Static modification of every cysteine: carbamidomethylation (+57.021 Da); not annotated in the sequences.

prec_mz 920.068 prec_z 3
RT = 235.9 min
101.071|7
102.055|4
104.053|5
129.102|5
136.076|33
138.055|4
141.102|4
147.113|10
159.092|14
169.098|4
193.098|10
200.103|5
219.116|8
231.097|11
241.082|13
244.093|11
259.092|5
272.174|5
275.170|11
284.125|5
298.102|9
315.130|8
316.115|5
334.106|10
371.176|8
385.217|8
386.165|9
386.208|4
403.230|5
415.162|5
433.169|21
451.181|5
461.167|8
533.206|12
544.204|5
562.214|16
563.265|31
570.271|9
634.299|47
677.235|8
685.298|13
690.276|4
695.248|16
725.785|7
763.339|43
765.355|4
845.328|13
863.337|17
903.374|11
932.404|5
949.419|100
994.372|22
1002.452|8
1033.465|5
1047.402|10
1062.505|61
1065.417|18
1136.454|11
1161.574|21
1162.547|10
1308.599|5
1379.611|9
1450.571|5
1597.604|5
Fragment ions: [(147.113, "y1"), (275.170, "y2"), (403.230, "y3"), (563.265, "y4"), (634.299, "y5"), (763.339, "y6"), (949.419, "y7"), (1062.505, "y8"), (1161.574, "y9"), (1308.599, "y10"), (259.092, "b2"), (316.115, "b3"), (695.248, "b6"), (863.337, "b8"), (994.372, "b9"), (1065.417, "b10"), (1136.454, "b11"), (1450.571, "b14"), (1597.604, "b15"), (129.102, "y1-H2O"), (385.217, "y3-H2O"), (386.208, "y3-NH3"), (932.404, "y7-NH3"), (241.082, "b2-H2O"), (298.102, "b3-H2O"), (461.167, "b4-H2O"), (562.214, "b5-H2O"), (677.235, "b6-H2O"), (845.328, "b8-H2O"), (1047.402, "b10-H2O"), (102.055, "a1"), (231.097, "a2"), (141.102, "int. PA-CO"), (169.098, "int. PA"), (200.103, "int. AQ"), (244.093, "int. QD"), (284.125, "int. DPA"), (315.130, "int. AQD"), (334.106, "int. DAM(+15.99)"), (371.176, "int. PAMA"), (386.165, "int. AAQD"), (415.162, "int. DPAM"), (451.181, "int. EGYT"), (570.271, "int. PAMAAQ"), (101.071, "imm(Q)"), (104.053, "imm(M)"), (136.076, "imm(Y)"), (159.092, "imm(W)")]
Best candidate: EEGYTDPAMAAQDAM(+15.99)VLWEACQQK
Conf.: very strong, 99%
Chemical formula: C116H176N30O42S3; Calculated monoisotopic mass: 2757.1721 Da; Intensity explained: 84%; Bonds covered: 17 of 23; Protein: Annexin A10 (ANXA10, Q9UJ72); Stretches of unproven order: Y4-D6, P7-A8, Q12-A14

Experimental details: The sample originates from Homo sapiens. Peptides were generated by digestion with trypsin. Method used for fragmentation: HCD.